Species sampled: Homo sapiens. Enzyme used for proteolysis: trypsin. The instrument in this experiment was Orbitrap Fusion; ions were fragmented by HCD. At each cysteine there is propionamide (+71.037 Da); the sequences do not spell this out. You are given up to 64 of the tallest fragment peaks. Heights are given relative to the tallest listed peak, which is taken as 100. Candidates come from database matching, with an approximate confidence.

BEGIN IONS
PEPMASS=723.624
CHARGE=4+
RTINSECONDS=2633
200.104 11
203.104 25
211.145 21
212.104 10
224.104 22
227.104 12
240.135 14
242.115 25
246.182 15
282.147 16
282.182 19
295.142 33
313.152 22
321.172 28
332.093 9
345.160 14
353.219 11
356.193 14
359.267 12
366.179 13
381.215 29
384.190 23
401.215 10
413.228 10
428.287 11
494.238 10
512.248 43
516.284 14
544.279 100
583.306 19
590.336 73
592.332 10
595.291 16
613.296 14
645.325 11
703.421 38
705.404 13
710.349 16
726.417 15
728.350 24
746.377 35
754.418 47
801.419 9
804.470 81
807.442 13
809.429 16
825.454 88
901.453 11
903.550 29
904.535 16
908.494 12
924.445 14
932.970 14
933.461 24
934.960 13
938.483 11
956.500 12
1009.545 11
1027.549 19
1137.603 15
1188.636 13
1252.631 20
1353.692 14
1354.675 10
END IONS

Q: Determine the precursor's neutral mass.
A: 2890.467 Da, the result of (m/z minus 1.00728) times 4.

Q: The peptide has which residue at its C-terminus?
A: Lysine, symbol K.

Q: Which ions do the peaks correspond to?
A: y2 (246.182), y3 (359.267), y5 (590.336), y6 (703.421), y7 (804.470), y8 (903.550), y10 (1137.603), y11 (1252.631), y12 (1353.692), y18 2+ (932.970), b2 (203.104), b6 (583.306), b7 (746.377), b9 (956.500), b10 (1027.549), y4-NH3 (516.284), y11-CH4SO (1188.636), y18-NH3 2+ (924.445), b3-H2O (282.147), b10-H2O (1009.545), internal PGS-H2O (224.104), internal PGS (242.115), internal PLA (282.182), internal APGS (313.152), internal LGC (345.160), internal PPSV (381.215), internal PGSAA (384.190), internal PGSAAQ (512.248), internal PPSVY (544.279)

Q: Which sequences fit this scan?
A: TTPPSVYPLAPGSAAQTN[Deamidated]SM[Oxidation]VTLGCLVK (95%)

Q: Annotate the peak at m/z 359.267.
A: Ion: y3. m/z: 359.267. Corresponds to the last 3 residues (LVK), charge 1+.

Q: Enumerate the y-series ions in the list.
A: y2, y3, y5, y6, y7, y8, y10, y11, y12 and y18.